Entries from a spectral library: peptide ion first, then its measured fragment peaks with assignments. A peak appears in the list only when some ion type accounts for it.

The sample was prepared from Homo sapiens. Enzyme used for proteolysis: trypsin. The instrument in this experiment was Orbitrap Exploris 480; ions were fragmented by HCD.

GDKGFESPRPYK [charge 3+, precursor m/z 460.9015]
120.08 21 imm. F
129.10 100 y1-H2O
130.09 23 y1-NH3
136.08 11 imm. Y
145.06 5 a2
147.11 20 y1
374.21 9 y6^2+
441.89 6 y11^3+
487.74 6 b9^2+
488.24 6 b9^2+ isotope
512.26 7 y8^2+
540.78 13 y9^2+
604.83 9 y10^2+
660.38 16 y5
747.41 22 y6
876.45 16 y7
Assignment confidence: 0.99